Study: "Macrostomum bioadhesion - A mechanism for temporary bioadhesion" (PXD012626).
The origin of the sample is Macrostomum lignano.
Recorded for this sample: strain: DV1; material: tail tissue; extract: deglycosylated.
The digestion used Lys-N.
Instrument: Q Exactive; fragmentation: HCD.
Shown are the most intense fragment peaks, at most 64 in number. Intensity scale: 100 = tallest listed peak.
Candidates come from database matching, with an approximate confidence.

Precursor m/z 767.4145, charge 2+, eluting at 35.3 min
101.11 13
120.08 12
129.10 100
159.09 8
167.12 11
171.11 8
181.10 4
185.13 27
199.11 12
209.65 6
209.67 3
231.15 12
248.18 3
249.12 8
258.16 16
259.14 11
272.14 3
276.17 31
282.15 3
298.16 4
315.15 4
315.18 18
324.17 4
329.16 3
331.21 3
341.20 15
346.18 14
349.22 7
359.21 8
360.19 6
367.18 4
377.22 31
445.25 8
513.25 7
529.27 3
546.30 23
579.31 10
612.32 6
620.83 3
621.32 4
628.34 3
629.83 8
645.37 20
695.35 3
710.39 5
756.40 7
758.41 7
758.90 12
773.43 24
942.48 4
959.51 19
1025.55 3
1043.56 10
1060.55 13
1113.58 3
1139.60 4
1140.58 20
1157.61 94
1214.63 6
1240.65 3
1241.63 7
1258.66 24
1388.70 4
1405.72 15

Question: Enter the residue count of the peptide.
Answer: Number of residues: 13.

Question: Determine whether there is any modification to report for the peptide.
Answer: Negative.

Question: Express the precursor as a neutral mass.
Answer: 1532.814 Da, the result of (m/z minus 1.00728) times 2.

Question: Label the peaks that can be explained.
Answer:
1157.61 → y10
276.17 → b2
377.22 → b3
1258.66 → y11
773.43 → y7
546.30 → y5
645.37 → y6
1140.58 → y10-17
959.51 → y8
258.16 → b2-18
1405.72 → y12
346.18 → y3
101.11 → a1
1060.55 → y9
199.11 → int TP
758.90 → precursor-17^2
120.08 → F immonium
259.14 → b2-17
579.31 → y10^2
249.12 → int FT
171.11 → int TP-28
629.83 → y11^2
159.09 → W immonium
359.21 → b3-18
445.25 → y4
1241.63 → y11-17
513.25 → int PTWQ
758.41 → precursor-18^2
349.22 → a3
756.40 → y7-17
360.19 → b3-17
612.32 → int PTWQV
621.32 → y11-18^2 13C
181.10 → int TP-18
1139.60 → y10-18
1388.70 → y12-17
942.48 → y8-17
315.15 → int WQ
628.34 → y6-17
1240.65 → y11-18
272.14 → y2-17
329.16 → y3-17
620.83 → y11-18^2
529.27 → y5-17
248.18 → a2

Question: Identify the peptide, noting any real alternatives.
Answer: KFTPTWQVTVGRN 0.99

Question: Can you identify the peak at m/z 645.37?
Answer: It is y6 at m/z 645.37: the last 6 residues (VTVGRN), charge 1+.

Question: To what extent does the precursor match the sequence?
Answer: Error +2.9 ppm vs. calculated m/z 767.4123.

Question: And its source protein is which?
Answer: Dynein light chain (BOX15_Mlig021901g1, A0A267F0U4), residues 70 to 82; the same sequence is also encoded elsewhere (other genes: 4).

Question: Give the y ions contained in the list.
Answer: y3, y4, y5, y6, y7, y8, y9, y10, y11 and y12.